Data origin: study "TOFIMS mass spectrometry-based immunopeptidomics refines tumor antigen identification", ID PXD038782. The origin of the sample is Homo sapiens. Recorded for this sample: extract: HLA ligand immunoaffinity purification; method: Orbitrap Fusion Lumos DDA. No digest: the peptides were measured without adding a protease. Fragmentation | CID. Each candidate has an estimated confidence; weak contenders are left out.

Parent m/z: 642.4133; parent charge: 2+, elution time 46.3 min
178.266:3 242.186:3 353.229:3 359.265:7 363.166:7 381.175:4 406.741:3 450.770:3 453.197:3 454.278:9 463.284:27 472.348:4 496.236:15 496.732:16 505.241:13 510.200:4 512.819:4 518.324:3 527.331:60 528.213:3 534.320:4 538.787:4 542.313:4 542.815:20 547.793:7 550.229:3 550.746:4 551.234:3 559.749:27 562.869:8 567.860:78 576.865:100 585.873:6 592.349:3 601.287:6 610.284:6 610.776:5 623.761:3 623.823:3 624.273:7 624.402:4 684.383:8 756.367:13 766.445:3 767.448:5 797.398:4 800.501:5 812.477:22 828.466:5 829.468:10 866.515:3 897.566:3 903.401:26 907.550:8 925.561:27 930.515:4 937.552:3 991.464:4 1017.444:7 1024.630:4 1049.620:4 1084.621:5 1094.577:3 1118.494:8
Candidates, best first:
- VPRSPFKIKVL - secure, 99%
PTMs: none | Formula: C62H106N16O13 | Error: -0.4 ppm | Share of listed intensity explained: 54% | Protein's organism: Homo sapiens | Measured neutral mass: 1282.812 Da
Peak labels:
242.19	KI internal
353.23	b3
359.27	y3
406.74	b7++
454.28	b8-H2O++
463.28	b8++
472.35	y4
518.32	b9-H2O++
527.33	b9++
567.86	b10-H2O++
576.87	b10++
684.38	b6
812.48	b7
897.57	a8
907.55	b8-H2O
925.56	b8